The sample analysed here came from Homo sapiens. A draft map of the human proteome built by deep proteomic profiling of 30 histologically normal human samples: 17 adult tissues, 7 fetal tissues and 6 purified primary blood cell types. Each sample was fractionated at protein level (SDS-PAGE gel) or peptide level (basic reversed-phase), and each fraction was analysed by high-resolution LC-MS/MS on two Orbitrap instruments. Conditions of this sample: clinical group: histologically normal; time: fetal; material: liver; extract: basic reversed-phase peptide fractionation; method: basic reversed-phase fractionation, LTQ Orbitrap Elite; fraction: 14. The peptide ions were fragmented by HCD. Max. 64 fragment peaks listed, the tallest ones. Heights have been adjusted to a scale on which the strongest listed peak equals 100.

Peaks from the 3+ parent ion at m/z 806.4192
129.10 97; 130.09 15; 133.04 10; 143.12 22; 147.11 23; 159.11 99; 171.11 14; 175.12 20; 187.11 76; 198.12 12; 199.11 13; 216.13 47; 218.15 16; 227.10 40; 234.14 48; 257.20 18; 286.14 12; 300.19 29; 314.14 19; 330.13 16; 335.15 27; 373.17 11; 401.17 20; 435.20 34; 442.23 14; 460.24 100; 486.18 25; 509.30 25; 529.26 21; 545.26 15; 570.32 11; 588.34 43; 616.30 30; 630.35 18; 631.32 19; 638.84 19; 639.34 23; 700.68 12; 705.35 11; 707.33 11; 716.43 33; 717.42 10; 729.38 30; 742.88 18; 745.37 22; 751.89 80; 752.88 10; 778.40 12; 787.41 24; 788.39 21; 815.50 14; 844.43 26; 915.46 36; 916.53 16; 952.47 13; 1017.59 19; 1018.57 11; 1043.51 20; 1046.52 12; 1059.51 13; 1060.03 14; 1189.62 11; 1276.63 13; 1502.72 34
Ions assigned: 129.10 [y(1)-H2O+], 130.09 [y(1)-NH3+], 143.12 [int VA-CO], 147.11 [y(1)+], 159.11 [a(2)+], 171.11 [int VA], 187.11 [b(2)+], 199.11 [int PE-CO], 216.13 [y(2)-H2O+], 227.10 [int PE], 234.14 [y(2)+], 257.20 [int KK], 286.14 [int DVA], 300.19 [b(3)+], 314.14 [int PES], 330.13 [int DDV], 401.17 [int DDVA], 442.23 [y(4)-H2O+], 460.24 [y(4)+], 486.18 [int PESGD], 509.30 [y(9)++], 570.32 [y(5)-H2O+], 588.34 [y(5)+], 630.35 [b(6)+], 638.84 [y(12)++], 639.34 [y(12)++ isotope], 716.43 [y(6)+], 742.88 [y(14)-H2O++], 745.37 [b(7)+], 751.89 [y(14)++], 778.40 [y(15)-H2O++], 787.41 [y(15)++], 815.50 [y(7)+], 915.46 [b(18)++], 1017.59 [y(9)+]
Rank 1: SVLSKDDVAPESGDTTVKKPESK 0.99
Chemical formula: C102H173N27O40
Species: Homo sapiens
Stretches of unproven order: S1-V2, S4-D6, P10-E11, S12-D14, P20-E21